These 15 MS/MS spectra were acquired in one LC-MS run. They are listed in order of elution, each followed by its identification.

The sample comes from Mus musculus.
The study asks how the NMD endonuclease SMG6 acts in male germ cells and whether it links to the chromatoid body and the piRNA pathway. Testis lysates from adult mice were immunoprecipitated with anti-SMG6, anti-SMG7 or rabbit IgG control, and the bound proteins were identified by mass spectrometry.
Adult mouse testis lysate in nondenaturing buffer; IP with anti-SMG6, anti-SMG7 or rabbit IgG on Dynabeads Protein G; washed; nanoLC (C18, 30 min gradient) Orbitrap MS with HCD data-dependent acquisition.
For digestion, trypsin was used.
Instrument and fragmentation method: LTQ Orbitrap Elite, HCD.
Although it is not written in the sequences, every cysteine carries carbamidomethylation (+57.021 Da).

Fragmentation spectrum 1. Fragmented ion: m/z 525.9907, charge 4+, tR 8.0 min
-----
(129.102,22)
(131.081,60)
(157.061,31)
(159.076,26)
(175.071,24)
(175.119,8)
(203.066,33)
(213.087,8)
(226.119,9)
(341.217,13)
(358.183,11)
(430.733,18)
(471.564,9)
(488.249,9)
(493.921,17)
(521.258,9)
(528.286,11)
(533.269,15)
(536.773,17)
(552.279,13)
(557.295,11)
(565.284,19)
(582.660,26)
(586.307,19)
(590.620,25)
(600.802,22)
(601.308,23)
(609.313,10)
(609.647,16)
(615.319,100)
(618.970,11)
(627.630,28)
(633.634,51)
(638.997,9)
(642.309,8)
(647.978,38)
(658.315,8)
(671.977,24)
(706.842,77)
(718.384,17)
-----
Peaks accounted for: 175.119 = y1 +R | 533.269 = y5 | 718.384 = y7 +GK | 430.733 = y9++ +AA | 488.249 = y10++ +D | 536.773 = y11++ +P | 358.183 = y11+++ | 565.284 = y12++ +G | 600.802 = y13++ +A | 658.315 = y14++ +D | 706.842 = y15++ +P | 471.564 = y15+++ | 552.279 = y17+++ +NK | 590.620 = y18+++ +D | 633.634 = y19+++ +E | 671.977 = y20+++ +D | 203.066 = b2 +SD | 175.071 = a2 | 131.081 = internal SA-CO | 159.076 = internal SA | 213.087 = internal PD | 226.119 = internal AGP | 601.308 = y13++ M+1
First choice: SDEDNKPDAGPDAAGKESAAR
Certainty: 99%
PTMs: none; Chemical formula: C83H133N27O37; Calculated mass: 2099.9356 Da; Source protein: A-kinase anchor protein 12 (Akap12, Q9WTQ5); Position in protein: 1469-1489; Order not fixed by the main ion series: N5-K6, G15-K16, E17-A20

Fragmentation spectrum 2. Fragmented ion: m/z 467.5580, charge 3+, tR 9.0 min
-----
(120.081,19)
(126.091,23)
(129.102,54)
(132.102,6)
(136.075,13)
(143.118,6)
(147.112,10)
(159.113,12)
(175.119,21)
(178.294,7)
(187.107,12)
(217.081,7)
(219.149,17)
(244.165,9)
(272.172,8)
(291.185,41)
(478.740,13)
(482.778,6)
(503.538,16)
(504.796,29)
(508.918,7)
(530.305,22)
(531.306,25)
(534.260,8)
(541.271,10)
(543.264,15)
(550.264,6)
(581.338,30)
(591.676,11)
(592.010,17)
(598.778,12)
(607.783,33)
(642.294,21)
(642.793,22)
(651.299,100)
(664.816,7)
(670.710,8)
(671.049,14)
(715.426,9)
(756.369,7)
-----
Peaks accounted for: 175.119 = y1 +R | 291.185 = y4++ +HRL | 478.740 = y7++ +MED | 543.264 = y8++ +E | 607.783 = y9++ +E | 651.299 = y10++ +S | 187.107 = b2 +VS | 534.260 = y8-H2O++ | 598.778 = y9-H2O++ | 642.294 = y10-H2O++ | 159.113 = a2 | 217.081 = internal SE | 642.793 = y10-H2O++ M+1
First choice: VSEEMEDHRLR
Certainty: 99%
PTMs: none; Chemical formula: C56H93N19O21S; Calculated mass: 1399.6514 Da; Source protein: Intraflagellar transport protein 43 homolog (Ift43, Q9DA69); Position in protein: 76-86; Order not fixed by the main ion series: M5-D7, H8-L10

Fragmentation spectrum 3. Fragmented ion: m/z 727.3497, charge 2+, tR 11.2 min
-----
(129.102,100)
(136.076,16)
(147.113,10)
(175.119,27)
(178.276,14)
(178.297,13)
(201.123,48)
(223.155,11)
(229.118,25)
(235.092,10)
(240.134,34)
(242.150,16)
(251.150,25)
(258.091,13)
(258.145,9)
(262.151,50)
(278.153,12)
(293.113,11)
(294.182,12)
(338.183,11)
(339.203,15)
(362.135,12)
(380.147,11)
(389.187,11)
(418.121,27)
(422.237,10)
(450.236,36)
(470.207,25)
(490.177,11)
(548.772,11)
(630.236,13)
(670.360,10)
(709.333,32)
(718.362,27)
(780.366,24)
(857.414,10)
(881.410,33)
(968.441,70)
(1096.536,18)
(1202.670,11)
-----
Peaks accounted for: 175.119 = y1 +R | 262.151 = y2 +S | 709.333 = y6 | 780.366 = y7 +A | 881.410 = y8 +T | 968.441 = y9 +S | 1096.536 = y10 +K | 548.772 = y10++ | 229.118 = b2 +DL | 201.123 = a2
First choice: DLEKSTAGFQDSR
Certainty: 99%
PTMs: none; Chemical formula: C60H96N18O24; Calculated mass: 1452.6845 Da; Source protein: A-kinase anchor protein 3 (Akap3, O88987); Position in protein: 48-60; Order not fixed by the main ion series: D1-L2, G8-D11

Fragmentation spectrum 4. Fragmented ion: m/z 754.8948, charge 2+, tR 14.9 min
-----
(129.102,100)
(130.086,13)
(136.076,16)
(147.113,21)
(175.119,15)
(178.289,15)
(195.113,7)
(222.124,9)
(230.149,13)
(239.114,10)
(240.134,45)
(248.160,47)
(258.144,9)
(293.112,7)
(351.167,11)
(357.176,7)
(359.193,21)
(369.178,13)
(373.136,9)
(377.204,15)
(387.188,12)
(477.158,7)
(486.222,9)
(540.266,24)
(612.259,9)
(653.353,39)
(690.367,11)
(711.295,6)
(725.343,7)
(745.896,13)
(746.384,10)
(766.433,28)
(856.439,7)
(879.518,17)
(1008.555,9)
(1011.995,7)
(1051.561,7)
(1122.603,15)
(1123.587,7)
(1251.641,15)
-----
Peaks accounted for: 147.113 = y1 +K | 248.160 = y2 +T | 377.204 = y3 +E | 540.266 = y4 +Y | 653.353 = y5 +L | 766.433 = y6 +I | 879.518 = y7 +I | 1008.555 = y8 +E | 1122.603 = y9 +N | 1251.641 = y10 +E | 690.367 = y11++ +K | 258.144 = b2 +EK | 387.188 = b3 +E | 856.439 = b7 | 129.102 = y1-H2O | 130.086 = y1-NH3 | 240.134 = b2-H2O | 369.178 = b3-H2O | 612.259 = b5-H2O | 725.343 = b6-H2O | 230.149 = a2 | 359.193 = a3 | 745.896 = precursor-H2O++ | 746.384 = precursor-NH3++ | 293.112 = internal YE | 357.176 = internal NEI | 373.136 = internal ENE | 486.222 = internal ENEI | 136.076 = Imm-Y
First choice: EKENEIILYETK
Certainty: 99%
PTMs: none; Chemical formula: C67H109N15O24; Calculated mass: 1507.7770 Da; Source protein: Tudor domain-containing protein 6 (Tdrd6, F2Z429); Position in protein: 1173-1184; Order not fixed by the main ion series: none

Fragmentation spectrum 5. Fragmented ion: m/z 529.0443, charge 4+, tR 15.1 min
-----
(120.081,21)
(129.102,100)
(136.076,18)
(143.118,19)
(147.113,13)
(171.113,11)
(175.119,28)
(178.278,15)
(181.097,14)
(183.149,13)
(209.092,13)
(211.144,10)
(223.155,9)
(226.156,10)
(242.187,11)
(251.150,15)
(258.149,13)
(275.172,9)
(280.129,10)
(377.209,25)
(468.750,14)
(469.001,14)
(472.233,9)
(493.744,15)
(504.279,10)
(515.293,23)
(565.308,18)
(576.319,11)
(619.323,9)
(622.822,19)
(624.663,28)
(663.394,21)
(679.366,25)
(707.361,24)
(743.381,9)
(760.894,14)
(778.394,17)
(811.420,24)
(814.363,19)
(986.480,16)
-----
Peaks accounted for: 175.119 = y1 +R | 515.293 = y4 +PKD | 258.149 = y4++ | 565.308 = y9++ | 377.209 = y9+++ | 622.822 = y10++ +D | 679.366 = y11++ +L | 760.894 = y12++ +Y | 811.420 = y13++ +T | 624.663 = y15+++ +HL | 468.750 = y15++++ | 242.187 = b2 +LK | 120.081 = Imm-F | 136.076 = Imm-Y | 469.001 = y15++++ M+1
First choice: LKHLTYLDDRPVFPKDR
Certainty: 99%
PTMs: none; Chemical formula: C97H153N27O26; Calculated mass: 2112.1480 Da; Source protein: Dynein axonemal assembly factor 1 (Dnaaf1, Q9D2H9); Position in protein: 266-282; Order not fixed by the main ion series: L1-K2, H3-L4, D9-F13, P14-D16

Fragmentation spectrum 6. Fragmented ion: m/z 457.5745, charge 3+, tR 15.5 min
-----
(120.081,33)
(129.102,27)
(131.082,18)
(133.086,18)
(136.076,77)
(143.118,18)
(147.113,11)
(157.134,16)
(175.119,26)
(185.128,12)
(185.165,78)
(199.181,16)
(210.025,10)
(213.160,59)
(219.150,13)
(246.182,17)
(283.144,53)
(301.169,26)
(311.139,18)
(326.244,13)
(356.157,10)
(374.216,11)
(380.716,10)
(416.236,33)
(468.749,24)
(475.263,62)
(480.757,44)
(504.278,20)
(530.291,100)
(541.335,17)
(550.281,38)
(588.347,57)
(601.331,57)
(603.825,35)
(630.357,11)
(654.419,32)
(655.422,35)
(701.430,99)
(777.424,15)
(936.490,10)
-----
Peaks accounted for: 175.119 = y1 +R | 380.716 = y7++ | 416.236 = y8++ +A | 480.757 = y9++ +E | 530.291 = y10++ +V | 603.825 = y11++ +F | 311.139 = b2 +YF | 283.144 = a2 | 120.081 = Imm-F | 136.076 = Imm-Y
First choice: YFVEAGAMAVRR via the M+1 peak
Certainty: 90%
PTMs: none; Chemical formula: C61H96N18O16S; Calculated mass: 1368.6972 Da; Order not fixed by the main ion series: G6-R11
Probable co-eluting peptide: ALVKEILPSGNVK (3+), giving 147.113 = y1 | 185.128 = b2 | 246.182 = y2 | 504.278 = y5 | 541.335 = b5 | 601.331 = y6 | 654.419 = b6

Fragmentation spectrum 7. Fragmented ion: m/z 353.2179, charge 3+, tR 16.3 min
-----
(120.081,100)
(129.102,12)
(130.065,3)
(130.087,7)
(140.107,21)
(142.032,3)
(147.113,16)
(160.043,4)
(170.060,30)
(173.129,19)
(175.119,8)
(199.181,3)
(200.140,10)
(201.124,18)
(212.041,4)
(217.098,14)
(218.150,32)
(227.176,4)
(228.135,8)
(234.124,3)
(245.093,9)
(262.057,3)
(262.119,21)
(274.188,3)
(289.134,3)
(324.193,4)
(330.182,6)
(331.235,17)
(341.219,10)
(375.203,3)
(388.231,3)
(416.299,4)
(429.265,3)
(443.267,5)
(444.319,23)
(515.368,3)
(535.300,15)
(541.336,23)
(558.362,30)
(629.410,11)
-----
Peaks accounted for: 147.113 = y1 +K | 416.299 = y3 +LR | 515.368 = y4 +V | 629.410 = y5 +N | 429.265 = y7++ +DI | 201.124 = b2 +SL | 129.102 = y1-H2O | 130.087 = y1-NH3 | 200.140 = y3-NH3++ | 173.129 = a2
First choice: SLDINVLRK
Certainty: 99%
PTMs: none; Chemical formula: C46H84N14O14; Calculated mass: 1056.6291 Da; Source protein: Stromal membrane-associated protein 2 (Smap2, Q7TN29); Position in protein: 127-135; Order not fixed by the main ion series: S1-L2, D3-I4, L7-R8

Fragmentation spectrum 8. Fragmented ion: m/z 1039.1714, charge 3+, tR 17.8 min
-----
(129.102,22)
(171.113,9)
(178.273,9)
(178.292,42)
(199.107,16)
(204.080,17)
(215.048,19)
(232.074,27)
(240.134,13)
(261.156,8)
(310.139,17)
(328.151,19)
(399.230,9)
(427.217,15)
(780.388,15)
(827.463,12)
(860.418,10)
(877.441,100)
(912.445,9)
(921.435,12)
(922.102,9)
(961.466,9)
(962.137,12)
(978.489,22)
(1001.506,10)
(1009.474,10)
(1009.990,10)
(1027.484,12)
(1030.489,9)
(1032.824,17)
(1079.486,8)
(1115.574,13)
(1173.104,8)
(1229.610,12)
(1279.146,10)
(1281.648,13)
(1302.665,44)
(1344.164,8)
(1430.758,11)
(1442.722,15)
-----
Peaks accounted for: 261.156 = y2 +NK | 780.388 = y7 | 877.441 = y8 +P | 978.489 = y9 +T | 1302.665 = y12 +PNI | 1430.758 = y13 +K | 1001.506 = y18++ | 1229.610 = y22++ | 1279.146 = y23++ +V | 1442.722 = y26++ +PTE | 232.074 = b2 +AC | 129.102 = y1-H2O | 860.418 = y8-NH3 | 961.466 = y9-NH3 | 204.080 = a2 | 171.113 = internal PT-CO | 199.107 = internal PT | 310.139 = internal PTE-H2O | 328.151 = internal PTE | 427.217 = internal PTEV
First choice: ACPTEVNDNLNQTVEKPNITPPASYTNK
Certainty: 90%
PTMs: only the fixed ones; Chemical formula: C132H211N37O48S; Calculated mass: 3114.4928 Da; Source protein: Tudor domain-containing protein 7 (Tdrd7, Q8K1H1); Position in protein: 195-222; Order not fixed by the main ion series: A1-C2, P3-E5, N7-L10, N11-E15, P17-I19, P22-T26, N27-K28

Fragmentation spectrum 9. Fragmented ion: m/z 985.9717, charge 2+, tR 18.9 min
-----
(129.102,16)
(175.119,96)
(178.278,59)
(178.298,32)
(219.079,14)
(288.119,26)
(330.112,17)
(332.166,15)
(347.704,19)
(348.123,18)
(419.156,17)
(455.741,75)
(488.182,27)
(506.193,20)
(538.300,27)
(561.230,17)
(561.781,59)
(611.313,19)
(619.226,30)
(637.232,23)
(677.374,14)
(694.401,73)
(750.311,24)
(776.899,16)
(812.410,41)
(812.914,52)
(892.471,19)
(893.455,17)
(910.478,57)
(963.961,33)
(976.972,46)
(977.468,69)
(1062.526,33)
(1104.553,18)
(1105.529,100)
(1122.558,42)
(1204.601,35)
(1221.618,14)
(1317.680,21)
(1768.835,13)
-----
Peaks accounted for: 175.119 = y1 +R | 538.300 = y4 +YTV | 694.401 = y5 +R | 910.478 = y7 +TD | 1122.558 = y9 +PD | 561.781 = y9++ | 1221.618 = y10 +V | 611.313 = y10++ | 776.899 = y13++ +SMI | 812.410 = y14++ +A | 219.079 = b2 +MS | 348.123 = b3 +E | 419.156 = b4 +A | 506.193 = b5 +S | 637.232 = b6 +M | 750.311 = b7 +I | 677.374 = y5-NH3 | 892.471 = y7-H2O | 893.455 = y7-NH3 | 1104.553 = y9-H2O | 1105.529 = y9-NH3 | 1204.601 = y10-NH3 | 1317.680 = y11-NH3 | 330.112 = b3-H2O | 488.182 = b5-H2O | 619.226 = b6-H2O | 976.972 = precursor-H2O++ | 977.468 = precursor-NH3++ | 288.119 = internal SEA | 332.166 = internal SMI | 812.914 = y14++ M+1
First choice: MSEASMIVPDTDRYTVR
Certainty: 99%
PTMs: none; Chemical formula: C82H135N23O29S2; Calculated mass: 1969.9237 Da; Source protein: Synaptonemal complex protein 2 (Sycp2, Q9CUU3); Position in protein: 470-486; Order not fixed by the main ion series: M1-S2, P9-D10, T11-D12, Y14-V16

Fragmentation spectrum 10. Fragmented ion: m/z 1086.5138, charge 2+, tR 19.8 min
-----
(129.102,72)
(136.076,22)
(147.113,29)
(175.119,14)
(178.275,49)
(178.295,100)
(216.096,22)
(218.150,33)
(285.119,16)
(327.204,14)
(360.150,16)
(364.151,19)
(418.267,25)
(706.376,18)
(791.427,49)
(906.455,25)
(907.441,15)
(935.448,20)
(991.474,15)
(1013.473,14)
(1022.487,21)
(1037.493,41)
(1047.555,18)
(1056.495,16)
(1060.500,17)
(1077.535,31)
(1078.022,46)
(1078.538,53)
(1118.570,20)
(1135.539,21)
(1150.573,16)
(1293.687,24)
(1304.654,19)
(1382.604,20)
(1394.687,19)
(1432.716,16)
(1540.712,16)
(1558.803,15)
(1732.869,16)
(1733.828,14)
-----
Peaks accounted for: 147.113 = y1 +K | 218.150 = y2 +A | 418.267 = y4 +SL | 791.427 = y8 | 906.455 = y9 +D | 1037.493 = y10 +M | 1150.573 = y11 +L | 935.448 = y18++ | 360.150 = b4 | 1135.539 = b11 | 1013.473 = b20++ | 129.102 = y1-H2O | 285.119 = b3-H2O | 216.096 = internal GAS
First choice: SSQGASNFDKLMDGTSQSLAK
Certainty: 90%
PTMs: none; Chemical formula: C89H146N26O35S; Calculated mass: 2171.0165 Da; Source protein: Wings apart-like protein homolog (Wapl, Q65Z40); Position in protein: 312-332; Order not fixed by the main ion series: S1-Q3, A5-K10, G14-Q17, S18-L19

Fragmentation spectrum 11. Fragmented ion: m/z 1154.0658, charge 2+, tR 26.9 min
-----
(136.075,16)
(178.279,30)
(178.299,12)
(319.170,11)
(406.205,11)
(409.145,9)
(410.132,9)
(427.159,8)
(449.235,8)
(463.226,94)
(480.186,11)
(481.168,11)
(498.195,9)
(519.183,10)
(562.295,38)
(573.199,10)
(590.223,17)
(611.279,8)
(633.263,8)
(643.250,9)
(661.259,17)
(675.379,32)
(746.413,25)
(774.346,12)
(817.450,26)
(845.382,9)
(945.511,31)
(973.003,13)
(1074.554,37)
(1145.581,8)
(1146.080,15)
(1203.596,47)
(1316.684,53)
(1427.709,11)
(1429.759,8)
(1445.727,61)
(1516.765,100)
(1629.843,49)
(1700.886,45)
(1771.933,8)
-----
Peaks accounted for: 319.170 = y3 +GSR | 406.205 = y4 +S | 463.226 = y5 +G | 562.295 = y6 +V | 675.379 = y7 +L | 746.413 = y8 +A | 817.450 = y9 +A | 945.511 = y10 +Q | 1074.554 = y11 +E | 1203.596 = y12 +E | 1316.684 = y13 +L | 1445.727 = y14 +E | 1516.765 = y15 +A | 1629.843 = y16 +L | 1700.886 = y17 +A | 1771.933 = y18 +A | 1427.709 = y14-H2O | 519.183 = b5-NH3 | 590.223 = b6-NH3 | 661.259 = b7-NH3 | 774.346 = b8-NH3 | 845.382 = b9-NH3 | 136.075 = Imm-Y
First choice: YSNNGAALAELEEQAALVGSGSR
Certainty: 99%
PTMs: none; Chemical formula: C96H155N29O37; Calculated mass: 2306.1139 Da; Source protein: A-kinase anchor protein 4 (Akap4, Q60662); Position in protein: 713-735; Order not fixed by the main ion series: Y1-G5, G21-R23

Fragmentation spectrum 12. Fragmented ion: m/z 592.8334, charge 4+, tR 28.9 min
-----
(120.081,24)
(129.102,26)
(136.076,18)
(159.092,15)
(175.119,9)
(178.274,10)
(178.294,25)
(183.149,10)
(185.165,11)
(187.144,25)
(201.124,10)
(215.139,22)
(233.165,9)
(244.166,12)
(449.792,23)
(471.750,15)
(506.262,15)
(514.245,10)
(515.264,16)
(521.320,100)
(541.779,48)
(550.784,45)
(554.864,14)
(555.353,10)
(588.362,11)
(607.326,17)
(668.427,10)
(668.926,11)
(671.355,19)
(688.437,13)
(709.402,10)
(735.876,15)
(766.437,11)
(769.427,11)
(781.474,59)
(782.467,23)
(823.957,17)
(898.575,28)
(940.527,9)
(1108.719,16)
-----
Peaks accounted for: 244.166 = y2 +PK | 688.437 = y6 | 898.575 = y8 +PL | 449.792 = y8++ | 471.750 = b9++ | 515.264 = b10++ +S | 550.784 = b11++ +A | 607.326 = b12++ +I | 671.355 = b13++ +Q | 735.876 = b14++ +E | 129.102 = y1-H2O | 506.262 = b10-H2O++ | 541.779 = b11-H2O++ | 120.081 = Imm-F
First choice: HGNLGHVNISAIQEPLAFILPK
Certainty: 90%
PTMs: none; Chemical formula: C109H174N30O29; Calculated mass: 2367.3063 Da; Source protein: Conserved oligomeric Golgi complex subunit 8 (Cog8, Q9JJA2); Position in protein: 543-564; Order not fixed by the main ion series: H1-I9, P15-L16, A17-L20, P21-K22

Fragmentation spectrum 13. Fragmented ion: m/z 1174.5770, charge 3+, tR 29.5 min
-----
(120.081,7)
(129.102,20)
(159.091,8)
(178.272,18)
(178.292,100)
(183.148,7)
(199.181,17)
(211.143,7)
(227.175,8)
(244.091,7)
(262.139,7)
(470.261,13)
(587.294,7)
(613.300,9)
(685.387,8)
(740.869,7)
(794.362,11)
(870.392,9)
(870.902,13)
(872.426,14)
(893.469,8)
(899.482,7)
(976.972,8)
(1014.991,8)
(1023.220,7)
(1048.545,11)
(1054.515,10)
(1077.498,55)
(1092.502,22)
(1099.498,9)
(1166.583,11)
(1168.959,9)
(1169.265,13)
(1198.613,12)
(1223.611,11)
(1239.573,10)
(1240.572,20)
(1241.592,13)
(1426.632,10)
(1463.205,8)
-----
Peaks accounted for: 262.139 = y2 +DK | 794.362 = y7 | 1077.498 = y9 +PW | 1240.572 = y10 +Y | 1426.632 = y11 +W | 227.175 = b2 +LI | 470.261 = b4 +NE | 685.387 = b6 +KS | 1048.545 = b18++ | 129.102 = y1-H2O | 199.181 = a2 | 120.081 = Imm-F | 159.091 = Imm-W
First choice: LINEKSPYLLQHAYNPVDWYPWGQEAFDK
Certainty: 90%
PTMs: none; Chemical formula: C167H233N39O46; Calculated mass: 3520.7092 Da; Source protein: Spermatogenesis-associated protein 20 (Spata20, Q80YT5); Position in protein: 69-97; Order not fixed by the main ion series: N3-E4, K5-S6, P7-D18, P21-W22, G23-F27, D28-K29

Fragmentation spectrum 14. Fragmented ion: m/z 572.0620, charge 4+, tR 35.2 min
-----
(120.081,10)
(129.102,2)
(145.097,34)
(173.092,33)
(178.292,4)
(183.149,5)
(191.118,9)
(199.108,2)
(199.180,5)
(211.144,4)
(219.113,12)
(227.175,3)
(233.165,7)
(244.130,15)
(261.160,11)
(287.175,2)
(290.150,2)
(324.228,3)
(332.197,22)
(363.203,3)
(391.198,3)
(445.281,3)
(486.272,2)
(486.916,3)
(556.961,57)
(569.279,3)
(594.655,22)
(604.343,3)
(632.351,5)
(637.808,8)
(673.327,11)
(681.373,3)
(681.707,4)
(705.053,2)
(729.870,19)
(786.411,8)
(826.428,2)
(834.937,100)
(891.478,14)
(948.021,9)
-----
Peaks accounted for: 604.343 = y6 | 569.279 = y10++ | 637.808 = y11++ +H | 673.327 = y12++ +A | 729.870 = y13++ +L | 486.916 = y13+++ | 786.411 = y14++ +I | 834.937 = y15++ +P | 556.961 = y15+++ | 891.478 = y16++ +L | 594.655 = y16+++ | 948.021 = y17++ +L | 632.351 = y17+++ | 681.373 = y18+++ +F | 705.053 = y19+++ +A | 173.092 = b2 +TA | 244.130 = b3 +A | 391.198 = b4 +F | 826.428 = y15-NH3++ | 486.272 = b5-H2O | 145.097 = a2 | 363.203 = a4 | 183.149 = internal LP-CO | 191.118 = internal AF-CO | 199.180 = internal LL-CO | 211.144 = internal LP | 219.113 = internal AF | 227.175 = internal LL | 233.165 = internal FL-CO | 261.160 = internal FL | 290.150 = internal AAF | 324.228 = internal LLP | 332.197 = internal AFL | 445.281 = internal AFLL | 120.081 = Imm-F | 681.707 = y18+++ M+1
First choice: TAAFLLPILAHMMRDGITASR
Certainty: 99%
PTMs: none; Chemical formula: C101H169N29O27S2; Calculated mass: 2284.2184 Da; Source protein: ATP-dependent RNA helicase DDX4 (Ddx4, Q61496); Position in protein: 312-332; Order not fixed by the main ion series: T1-A2, M12-D15, G16-R21

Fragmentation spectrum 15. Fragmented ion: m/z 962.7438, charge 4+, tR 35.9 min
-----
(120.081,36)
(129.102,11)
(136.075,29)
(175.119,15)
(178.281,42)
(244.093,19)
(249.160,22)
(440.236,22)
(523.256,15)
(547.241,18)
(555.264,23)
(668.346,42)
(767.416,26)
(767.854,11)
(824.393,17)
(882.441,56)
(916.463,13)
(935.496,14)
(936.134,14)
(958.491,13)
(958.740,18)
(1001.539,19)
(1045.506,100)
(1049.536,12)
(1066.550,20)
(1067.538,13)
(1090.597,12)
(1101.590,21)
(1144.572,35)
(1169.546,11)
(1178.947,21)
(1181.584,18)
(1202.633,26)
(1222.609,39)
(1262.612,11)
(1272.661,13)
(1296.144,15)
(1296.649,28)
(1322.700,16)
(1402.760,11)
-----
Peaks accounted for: 175.119 = y1 +R | 440.236 = y3 +QH | 555.264 = y4 +D | 668.346 = y5 +L | 767.416 = y6 +V | 882.441 = y7 +D | 1045.506 = y8 +Y | 523.256 = y8++ | 1144.572 = y9 +V | 1066.550 = b9 | 1222.609 = b21++ | 1296.144 = b22++ +F | 1049.536 = b9-NH3 | 249.160 = a2 | 958.491 = precursor-NH3++++ | 244.093 = internal DQ | 120.081 = Imm-F | 136.075 = Imm-Y | 958.740 = precursor-NH3++++ M+1 | 1296.649 = b22++ M+1
First choice: LYSEFLGKQPWFAGNKVTYVDFLVYDVLDQHR
Certainty: 90%
PTMs: none; Chemical formula: C183H263N43O49; Calculated mass: 3846.9410 Da; Source protein: Glutathione S-transferase Mu 2 (Gstm2, P15626); Position in protein: 137-168; Order not fixed by the main ion series: L1-Q9, P10-D21, Q30-H31